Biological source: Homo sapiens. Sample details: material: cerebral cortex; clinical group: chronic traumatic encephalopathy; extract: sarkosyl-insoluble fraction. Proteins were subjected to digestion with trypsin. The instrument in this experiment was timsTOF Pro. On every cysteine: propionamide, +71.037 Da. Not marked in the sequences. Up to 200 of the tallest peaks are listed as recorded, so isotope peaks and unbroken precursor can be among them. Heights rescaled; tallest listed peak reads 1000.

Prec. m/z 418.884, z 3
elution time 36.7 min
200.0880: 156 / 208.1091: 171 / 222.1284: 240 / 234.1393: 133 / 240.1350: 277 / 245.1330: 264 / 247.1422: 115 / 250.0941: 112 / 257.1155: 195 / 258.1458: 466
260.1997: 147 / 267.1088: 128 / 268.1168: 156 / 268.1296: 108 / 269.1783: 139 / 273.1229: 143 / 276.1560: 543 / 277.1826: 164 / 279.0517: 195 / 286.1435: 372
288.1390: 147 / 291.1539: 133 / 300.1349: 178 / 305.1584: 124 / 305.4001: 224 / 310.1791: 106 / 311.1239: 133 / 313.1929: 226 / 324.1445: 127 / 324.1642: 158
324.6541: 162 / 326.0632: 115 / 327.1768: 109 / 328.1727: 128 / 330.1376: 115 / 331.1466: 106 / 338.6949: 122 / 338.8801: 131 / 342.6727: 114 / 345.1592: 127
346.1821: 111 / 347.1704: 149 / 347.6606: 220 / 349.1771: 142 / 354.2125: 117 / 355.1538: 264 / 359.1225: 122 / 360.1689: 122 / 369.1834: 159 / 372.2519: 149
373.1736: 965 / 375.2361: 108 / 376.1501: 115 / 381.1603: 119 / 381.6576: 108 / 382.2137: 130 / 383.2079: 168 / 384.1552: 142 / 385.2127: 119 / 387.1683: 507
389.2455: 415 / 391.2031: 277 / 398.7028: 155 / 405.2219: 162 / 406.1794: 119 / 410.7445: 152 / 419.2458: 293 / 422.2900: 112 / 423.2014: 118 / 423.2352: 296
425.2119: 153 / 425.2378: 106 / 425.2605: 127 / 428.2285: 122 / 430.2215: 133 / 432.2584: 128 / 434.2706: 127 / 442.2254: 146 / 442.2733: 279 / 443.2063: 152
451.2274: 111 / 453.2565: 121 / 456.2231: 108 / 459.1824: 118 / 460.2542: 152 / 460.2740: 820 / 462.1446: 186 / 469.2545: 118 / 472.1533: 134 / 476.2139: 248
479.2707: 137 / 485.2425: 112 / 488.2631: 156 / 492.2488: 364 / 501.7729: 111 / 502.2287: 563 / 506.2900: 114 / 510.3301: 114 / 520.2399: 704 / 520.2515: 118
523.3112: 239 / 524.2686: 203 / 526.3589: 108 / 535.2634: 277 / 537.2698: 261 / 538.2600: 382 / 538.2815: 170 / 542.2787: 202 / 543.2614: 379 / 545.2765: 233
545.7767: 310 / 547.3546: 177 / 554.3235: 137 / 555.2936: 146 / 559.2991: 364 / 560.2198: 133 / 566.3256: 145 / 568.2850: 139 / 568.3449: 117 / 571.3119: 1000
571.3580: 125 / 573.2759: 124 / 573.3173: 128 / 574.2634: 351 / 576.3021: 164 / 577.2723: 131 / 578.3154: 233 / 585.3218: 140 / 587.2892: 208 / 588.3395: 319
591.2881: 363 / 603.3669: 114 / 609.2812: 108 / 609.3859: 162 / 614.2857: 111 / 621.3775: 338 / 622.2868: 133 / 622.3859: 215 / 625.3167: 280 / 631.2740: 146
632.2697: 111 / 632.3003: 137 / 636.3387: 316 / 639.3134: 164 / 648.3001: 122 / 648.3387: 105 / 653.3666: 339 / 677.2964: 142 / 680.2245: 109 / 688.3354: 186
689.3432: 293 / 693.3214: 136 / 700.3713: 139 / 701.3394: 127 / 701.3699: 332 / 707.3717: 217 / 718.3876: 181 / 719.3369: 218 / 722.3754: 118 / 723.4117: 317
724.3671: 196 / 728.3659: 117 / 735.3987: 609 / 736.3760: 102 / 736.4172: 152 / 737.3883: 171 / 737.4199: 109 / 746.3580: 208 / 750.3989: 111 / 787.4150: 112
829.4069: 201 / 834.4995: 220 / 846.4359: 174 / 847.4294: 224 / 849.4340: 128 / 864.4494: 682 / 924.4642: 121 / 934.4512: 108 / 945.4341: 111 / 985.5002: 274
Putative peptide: FDKEFQALEK
Confidence in the match: very strong, 99%
Mods: none
Calculated monoisotopic mass: 1253.6292 Da
Matched intensity: 28%
Bond coverage: 6 of 9
Protein: Nucleosome assembly protein 1-like 5 (NAP1L5, Q96NT1)
Organism: Homo sapiens
Assignments: 222.13 = y4-17(2+); 258.15 = y2-18; 276.16 = y2; 347.17 = int FQA; 373.17 = int DKE; 389.25 = y3; 391.20 = b3; 442.27 = y4-18; 460.25 = int FQAL; 460.27 = y4; 476.21 = int EFQA; 488.26 = y8-17(2+); 492.25 = a4; 502.23 = b4-18; 520.24 = b4; 545.28 = y9-18(2+); 545.78 = y9-17(2+); 571.31 = y5-17; 588.34 = y5; 718.39 = y6-17; 735.40 = y6; 846.44 = y7-18; 847.43 = y7-17; 864.45 = y7